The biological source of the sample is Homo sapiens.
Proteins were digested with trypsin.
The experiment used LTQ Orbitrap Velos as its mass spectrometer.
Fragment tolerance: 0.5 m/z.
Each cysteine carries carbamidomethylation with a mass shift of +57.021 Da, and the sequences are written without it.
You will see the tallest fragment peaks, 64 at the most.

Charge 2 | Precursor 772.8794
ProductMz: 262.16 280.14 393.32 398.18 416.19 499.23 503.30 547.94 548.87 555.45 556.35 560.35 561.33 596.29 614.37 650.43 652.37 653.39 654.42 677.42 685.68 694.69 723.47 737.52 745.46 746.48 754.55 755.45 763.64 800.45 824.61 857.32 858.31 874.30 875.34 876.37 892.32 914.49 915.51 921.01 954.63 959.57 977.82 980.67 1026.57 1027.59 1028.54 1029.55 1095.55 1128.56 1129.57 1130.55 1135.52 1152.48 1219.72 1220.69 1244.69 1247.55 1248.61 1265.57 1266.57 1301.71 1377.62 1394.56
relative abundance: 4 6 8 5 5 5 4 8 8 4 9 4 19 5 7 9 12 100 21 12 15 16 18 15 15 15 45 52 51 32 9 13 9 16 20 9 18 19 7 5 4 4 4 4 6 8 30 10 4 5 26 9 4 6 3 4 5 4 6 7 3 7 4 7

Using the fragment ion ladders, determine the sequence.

The neutral mass calculated from the precursor m/z 772.8794 and charge 2+ is 1543.744 Da.

Beginning at water plus a proton (19.018), read the y ions from the C-terminus:
y2 280.14: +261.12 = possibly C(+57.02) + T, or F + N, or M(+15.99) + N
y3 393.32: +113.18 = L/I
y4 556.35: +163.03 = Y
y5 653.39: +97.04 = P
y6 800.45: +147.06 = F
y7 914.49: +114.04 = N
y8 1028.54: +114.05 = N
y9 1129.57: +101.03 = T
y10 1244.69: +115.12 = D
y11 1301.71: +57.02 = G
From the last y ion up to MH+: 243.04 = possibly D + K/Q, or E + N, or G + W, or R + S

b ladder from the N-terminus, baseline proton = 1.007:
b ion 416.19: +415.18 = a gap (residues unknown)
b ion 745.46: +329.27 = a gap (residues unknown)
b ion 892.32: +146.86 = F
b ion 1152.48: +260.16 = possibly E + M, or F + L/I, or L/I + M(+15.99), or P + Y
b ion 1265.57: +113.09 = L/I
b ion 1394.56: +128.99 = E
Last b ion to whole peptide (MH+, less water): 132.18 = a gap (residues unknown)

From these steps alone: [243.04]GDTNNFPYLE[132.18]. Read L as L or I.

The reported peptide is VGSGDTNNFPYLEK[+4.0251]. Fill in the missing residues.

Gap 243.04 -> VGS (243.122)
Gap 132.18 -> K[+4.0251] (132.120)
Total: 1543.746 Da calculated, 1543.744 Da from the precursor.

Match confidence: confident, 99%
Annotated peaks: 262.16 is y2-18, 280.14 is y2, 393.32 is y3, 398.18 is b5-18, 416.19 is b5, 499.23 is b6-18, 556.35 is y4, 653.39 is y5, 654.42 is y5 isotope, 694.69 is y12^2, 723.47 is y13^2, 745.46 is b8, 763.64 is precursor-18^2, 800.45 is y6, 874.30 is b9-18, 875.34 is b9-17, 876.37 is b9-17 isotope, 892.32 is b9, 914.49 is y7, 915.51 is y7 isotope, 1028.54 is y8, 1029.55 is y8 isotope, 1129.57 is y9, 1130.55 is y9 isotope, 1135.52 is b11-17, 1152.48 is b11, 1244.69 is y10, 1247.55 is b12-18, 1248.61 is b12-17, 1265.57 is b12, 1266.57 is b12 isotope, 1301.71 is y11, 1377.62 is b13-17, 1394.56 is b13